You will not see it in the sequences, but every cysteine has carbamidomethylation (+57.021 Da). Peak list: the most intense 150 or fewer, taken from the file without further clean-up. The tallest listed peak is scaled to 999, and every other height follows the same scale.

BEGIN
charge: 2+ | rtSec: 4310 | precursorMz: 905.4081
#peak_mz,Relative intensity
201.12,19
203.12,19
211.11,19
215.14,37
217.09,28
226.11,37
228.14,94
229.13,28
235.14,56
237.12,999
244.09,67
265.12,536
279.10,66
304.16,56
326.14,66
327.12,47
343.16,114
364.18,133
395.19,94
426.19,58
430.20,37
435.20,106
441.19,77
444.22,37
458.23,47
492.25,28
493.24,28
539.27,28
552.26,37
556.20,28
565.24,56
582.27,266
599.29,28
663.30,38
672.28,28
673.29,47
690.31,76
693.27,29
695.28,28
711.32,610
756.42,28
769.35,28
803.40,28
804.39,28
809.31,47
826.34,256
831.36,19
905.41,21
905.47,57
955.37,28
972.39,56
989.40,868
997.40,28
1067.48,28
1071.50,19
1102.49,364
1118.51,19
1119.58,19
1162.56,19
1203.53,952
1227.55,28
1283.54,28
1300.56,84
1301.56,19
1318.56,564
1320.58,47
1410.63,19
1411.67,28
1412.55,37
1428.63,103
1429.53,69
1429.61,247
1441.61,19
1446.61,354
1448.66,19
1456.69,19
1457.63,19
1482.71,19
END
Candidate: TYVQDTIYDEFMER
Confidence in the match: 99%
Runners-up: none found
Precursor mass error: +4.9 ppm | Matched intensity: 80% | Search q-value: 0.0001 | Observed mass: 1808.802 Da | Order taken from the database: T1-Y2, E13-R14
What each peak is: y2 (304.16); y3 (435.20); y4 (582.27); y5 (711.32); y6 (826.34); y7 (989.40); y8 (1102.49); y9 (1203.53); y10 (1318.56); y11 (1446.61); b2 (265.12); b3 (364.18); b4 (492.25); y4-NH3 (565.24); y6-NH3 (809.31); y7-NH3 (972.39); y10-H2O (1300.56); y11-H2O (1428.63); y11-NH3 (1429.61); b6-H2O (690.31); b7-H2O (803.40); b7-NH3 (804.39); a2 (237.12); p^2 (905.41); internal-TI (215.14); internal-VQ (228.14); internal-QD (244.09); internal-YD (279.10); y10-H2O M+1 (1301.56)

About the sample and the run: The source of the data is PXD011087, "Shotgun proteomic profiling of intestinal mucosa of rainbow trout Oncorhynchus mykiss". The specimen is from Oncorhynchus mykiss. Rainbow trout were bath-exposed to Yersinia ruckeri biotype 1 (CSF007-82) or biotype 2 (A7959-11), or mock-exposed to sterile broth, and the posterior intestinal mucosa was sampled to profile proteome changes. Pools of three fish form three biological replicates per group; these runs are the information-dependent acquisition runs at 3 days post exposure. Conditions of this sample: material: posterior intestinal mucosa; treatment: mock exposure (sterile tryptic soya broth); time: 3 days post exposure; extract: FASP tryptic digest. Protein digestion was performed with trypsin. Measurements were performed with TripleTOF 5600 as the instrument.